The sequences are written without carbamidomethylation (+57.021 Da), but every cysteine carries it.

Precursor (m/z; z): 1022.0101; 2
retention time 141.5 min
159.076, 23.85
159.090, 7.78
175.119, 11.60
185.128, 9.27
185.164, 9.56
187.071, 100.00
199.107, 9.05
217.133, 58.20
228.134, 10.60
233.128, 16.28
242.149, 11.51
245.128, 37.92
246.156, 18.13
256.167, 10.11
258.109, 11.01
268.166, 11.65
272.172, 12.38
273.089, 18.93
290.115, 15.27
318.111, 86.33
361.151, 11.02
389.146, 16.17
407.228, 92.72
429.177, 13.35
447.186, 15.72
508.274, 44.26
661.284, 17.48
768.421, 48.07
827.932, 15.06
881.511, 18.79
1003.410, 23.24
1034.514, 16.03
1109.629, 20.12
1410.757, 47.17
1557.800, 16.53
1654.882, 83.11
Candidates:
1) GEMAPFSDVDLLFLTPYK | near certain, 99%
PTMs: none
Elemental formula: C96H143N19O28S
Theoretical neutral mass: 2042.0071 Da
Error: -0.7 ppm
Cleavages seen: 10 of 17
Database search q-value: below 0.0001
Protein: Bifunctional uridylyltransferase/uridylyl-removing enzyme (glnD, Q5LWE5)
Protein positions: 103-120
Order not shown by the fragments: G1-E2, S7-V9, D10-L11, F13-L14, P16-K18
Peak identities: 159.076 = a2 | 187.071 = b2 | 199.107 = internal-TP | 217.133 = internal-PF-CO | 245.128 = internal-PF | 290.115 = a3 | 318.111 = b3 | 361.151 = a4 | 389.146 = b4 | 407.228 = y3 | 429.177 = internal-EMAP | 447.186 = internal-PFSD | 508.274 = y4 | 661.284 = internal-PFSDVD | 768.421 = y6 | 827.932 = y14^2 | 881.511 = y7 | 1109.629 = y9 | 1410.757 = y12 | 1557.800 = y13 | 1654.882 = y14

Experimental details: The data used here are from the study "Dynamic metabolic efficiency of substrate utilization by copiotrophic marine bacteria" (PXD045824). Species in the dataset: Alteromonas macleodii and Ruegeria pomeroyi DSS-3. Sample details: strain: DSS-3; material: cells; medium: acetate. Protease: trypsin. Acquisition was done on Orbitrap Fusion.